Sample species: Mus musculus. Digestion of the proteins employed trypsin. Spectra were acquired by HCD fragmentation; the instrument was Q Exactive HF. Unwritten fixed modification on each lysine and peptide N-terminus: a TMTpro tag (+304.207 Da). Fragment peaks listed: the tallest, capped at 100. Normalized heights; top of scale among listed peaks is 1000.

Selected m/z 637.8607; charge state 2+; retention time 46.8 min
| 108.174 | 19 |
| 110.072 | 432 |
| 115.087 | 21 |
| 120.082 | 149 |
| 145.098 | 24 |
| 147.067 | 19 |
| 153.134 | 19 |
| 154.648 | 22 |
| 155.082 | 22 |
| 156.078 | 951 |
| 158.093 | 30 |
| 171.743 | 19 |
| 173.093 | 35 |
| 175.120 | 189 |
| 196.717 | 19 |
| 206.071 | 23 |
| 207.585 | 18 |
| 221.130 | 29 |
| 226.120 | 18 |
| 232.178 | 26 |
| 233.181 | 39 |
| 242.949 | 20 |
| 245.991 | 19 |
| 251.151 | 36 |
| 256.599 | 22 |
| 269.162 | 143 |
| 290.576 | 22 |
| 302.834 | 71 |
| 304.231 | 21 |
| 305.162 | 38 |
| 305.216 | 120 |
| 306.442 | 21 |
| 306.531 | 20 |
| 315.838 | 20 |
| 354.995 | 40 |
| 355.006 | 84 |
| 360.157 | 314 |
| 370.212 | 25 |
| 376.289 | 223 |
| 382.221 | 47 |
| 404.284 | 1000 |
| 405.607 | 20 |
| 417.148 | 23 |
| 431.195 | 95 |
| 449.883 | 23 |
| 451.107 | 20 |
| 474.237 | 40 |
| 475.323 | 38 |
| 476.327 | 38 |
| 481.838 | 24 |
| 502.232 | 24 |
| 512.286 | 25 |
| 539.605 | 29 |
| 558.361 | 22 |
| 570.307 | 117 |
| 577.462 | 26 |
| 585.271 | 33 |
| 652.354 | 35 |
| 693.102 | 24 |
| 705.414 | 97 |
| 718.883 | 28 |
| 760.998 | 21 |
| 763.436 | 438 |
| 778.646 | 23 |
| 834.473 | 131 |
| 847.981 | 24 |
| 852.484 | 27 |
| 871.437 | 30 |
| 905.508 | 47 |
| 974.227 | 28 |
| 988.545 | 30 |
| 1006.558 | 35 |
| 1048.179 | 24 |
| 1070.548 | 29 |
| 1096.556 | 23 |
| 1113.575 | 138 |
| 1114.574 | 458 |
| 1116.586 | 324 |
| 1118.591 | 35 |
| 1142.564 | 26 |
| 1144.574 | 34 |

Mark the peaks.
175.120 [y1 +R], 570.307 [y4 +FTF], 871.437 [y7 +ATE], 404.284 [b1 +V], 475.323 [b2 +A], 705.414 [b4 +TE], 852.484 [b5 +F], 158.093 [y1-NH3], 305.162 [y2-NH3], 558.361 [b3-H2O], 834.473 [b5-H2O], 376.289 [a1], 120.082 [imm F], 305.216 [whole tag]

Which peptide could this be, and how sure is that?
- VATEFTFR, probability 90%

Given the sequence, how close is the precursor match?
Error in ppm: +6.1 (calculated m/z 637.8568).

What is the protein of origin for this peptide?
Tektin-2 (Tekt2, Q922G7), residues 259 to 266.

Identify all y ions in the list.
y1, y4 and y7.

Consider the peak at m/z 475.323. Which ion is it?
m/z 475.323: b2, the first 2 residues (VA), charge 1+.